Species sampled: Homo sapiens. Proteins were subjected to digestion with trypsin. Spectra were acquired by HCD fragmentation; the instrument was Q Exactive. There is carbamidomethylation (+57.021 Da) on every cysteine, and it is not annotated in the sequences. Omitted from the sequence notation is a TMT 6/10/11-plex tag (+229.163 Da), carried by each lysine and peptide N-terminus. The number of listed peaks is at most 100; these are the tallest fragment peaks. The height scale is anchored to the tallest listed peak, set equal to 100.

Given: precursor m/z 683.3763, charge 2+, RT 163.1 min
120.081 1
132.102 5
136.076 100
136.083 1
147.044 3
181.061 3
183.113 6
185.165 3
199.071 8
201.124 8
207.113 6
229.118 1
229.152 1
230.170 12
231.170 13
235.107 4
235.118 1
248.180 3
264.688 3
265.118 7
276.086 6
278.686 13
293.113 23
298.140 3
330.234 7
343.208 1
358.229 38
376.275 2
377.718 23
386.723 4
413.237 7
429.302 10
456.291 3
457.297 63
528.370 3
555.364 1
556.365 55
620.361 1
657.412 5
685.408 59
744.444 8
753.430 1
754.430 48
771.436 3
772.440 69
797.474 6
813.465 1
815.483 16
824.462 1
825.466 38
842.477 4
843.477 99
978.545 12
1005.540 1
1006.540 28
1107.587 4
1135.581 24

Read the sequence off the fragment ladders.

For precursor m/z 683.3763 and charge 2+: neutral mass 1364.738 Da.

b series | from N-terminus | start H+ (1.007):
b1 358.229: +357.222 = Q with the terminal +229.16
b2 457.297: +99.068 = V
b3 556.365: +99.068 = V
b4 685.408: +129.043 = E
b5 772.440: +87.032 = S
b6 843.477: +71.037 = A
b7 1006.540: +163.063 = Y
b8 1135.581: +129.041 = E
Whole peptide (MH+, less water) minus the last b ion: 212.15 = a mass that would fit L/I + V

Putting the steps together: QVVESAYE[212.15]. This is not a full sequence.

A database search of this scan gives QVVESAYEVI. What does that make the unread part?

The gap of 212.15 is VI, calculated 212.152.
Its calculated mass is 1364.739 Da, and the precursor gives 1364.738.

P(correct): 99%
Annotated peaks: 132.102 = y(1); 231.170 = y(2); 358.229 = b(1); 457.297 = b(2); 556.365 = b(3); 685.408 = b(4); 772.440 = b(5); 843.477 = b(6); 1006.540 = b(7); 1135.581 = b(8); 754.430 = b(5)-H2O; 825.466 = b(6)-H2O; 330.234 = a(1); 429.302 = a(2); 528.370 = a(3); 657.412 = a(4); 744.444 = a(5); 815.483 = a(6); 978.545 = a(7); 1107.587 = a(8); 201.124 = internal VE-CO; 207.113 = internal AY-CO; 229.118 = internal VE; 235.107 = internal AY; 265.118 = internal YE-CO; 293.113 = internal YE; 136.076 = imm. Y; 230.170 = tag ion